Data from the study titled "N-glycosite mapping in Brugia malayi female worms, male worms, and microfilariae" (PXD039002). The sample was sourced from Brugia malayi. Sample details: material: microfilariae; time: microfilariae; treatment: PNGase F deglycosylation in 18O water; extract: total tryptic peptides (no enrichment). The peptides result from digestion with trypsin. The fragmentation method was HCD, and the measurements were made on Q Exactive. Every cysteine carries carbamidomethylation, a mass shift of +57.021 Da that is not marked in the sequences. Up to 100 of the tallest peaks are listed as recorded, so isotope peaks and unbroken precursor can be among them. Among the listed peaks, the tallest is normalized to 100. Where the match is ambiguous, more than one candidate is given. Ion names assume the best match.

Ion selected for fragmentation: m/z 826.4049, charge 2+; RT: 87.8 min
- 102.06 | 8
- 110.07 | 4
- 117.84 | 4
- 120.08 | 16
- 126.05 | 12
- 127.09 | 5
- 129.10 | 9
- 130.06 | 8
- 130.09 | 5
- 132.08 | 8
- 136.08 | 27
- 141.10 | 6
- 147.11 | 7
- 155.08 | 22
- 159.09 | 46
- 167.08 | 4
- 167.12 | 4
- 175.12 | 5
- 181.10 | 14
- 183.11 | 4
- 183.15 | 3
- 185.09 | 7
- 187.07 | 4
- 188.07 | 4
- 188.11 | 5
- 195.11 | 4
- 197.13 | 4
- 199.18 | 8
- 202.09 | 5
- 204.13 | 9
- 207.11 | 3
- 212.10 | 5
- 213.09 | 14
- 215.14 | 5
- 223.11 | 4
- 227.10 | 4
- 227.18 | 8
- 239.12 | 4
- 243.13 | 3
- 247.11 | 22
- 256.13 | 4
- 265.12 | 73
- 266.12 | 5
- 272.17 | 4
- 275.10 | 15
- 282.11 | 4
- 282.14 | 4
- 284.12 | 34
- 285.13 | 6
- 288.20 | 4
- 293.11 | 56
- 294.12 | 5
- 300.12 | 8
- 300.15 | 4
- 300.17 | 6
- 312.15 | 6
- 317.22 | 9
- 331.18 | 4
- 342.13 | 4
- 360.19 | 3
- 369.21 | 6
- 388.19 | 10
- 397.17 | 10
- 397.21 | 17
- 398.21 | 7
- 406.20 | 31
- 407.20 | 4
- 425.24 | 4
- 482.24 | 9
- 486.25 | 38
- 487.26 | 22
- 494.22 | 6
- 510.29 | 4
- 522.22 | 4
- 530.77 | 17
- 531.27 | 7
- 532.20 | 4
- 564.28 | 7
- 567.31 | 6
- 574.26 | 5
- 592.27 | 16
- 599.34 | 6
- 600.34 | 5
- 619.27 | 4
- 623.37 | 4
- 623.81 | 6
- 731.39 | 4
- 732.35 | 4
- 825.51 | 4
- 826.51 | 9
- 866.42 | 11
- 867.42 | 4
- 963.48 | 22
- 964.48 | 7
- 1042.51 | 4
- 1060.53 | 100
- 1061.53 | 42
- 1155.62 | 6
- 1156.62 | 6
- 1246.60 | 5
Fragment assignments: y1 147.11, y2 204.13, y3 317.22, y5 567.31, y8 866.42, y9 963.48, y9++ 482.24, y10 1060.53, y10++ 530.77, y11 1246.60, y11++ 623.81, b2 293.11, b3 406.20, b4 592.27, y1-H2O 129.10, y1-NH3 130.09, y10-H2O 1042.51, b2-H2O 275.10, b3-H2O 388.19, b4-H2O 574.26, a1 102.06, a2 265.12, a4 564.28, int. PS-H2O 167.08, int. PP-CO 167.12, int. PS 185.09, int. PP 195.11, int. LW-CO 272.17, int. PSD-H2O 282.11, int. PPS 282.14, int. PSD 300.12, int. LW 300.17, int. PPSD 397.17, int. PPPSD 494.22, Imm-Y 136.08, Imm-W 159.09, a2 M+1 266.12, b2 M+1 294.12, b3 M+1 407.20, y10++ M+1 531.27, y8 M+1 867.42, y9 M+1 964.48, y10 M+1 1061.53
Shortlist:
  EYLWPPPSDSYLGK, 99%
Modified residues: none
Formula: C79H110N16O23
Error: +1.4 ppm
Bonds covered: 9 of 13
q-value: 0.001
Measured neutral mass: 1650.795 Da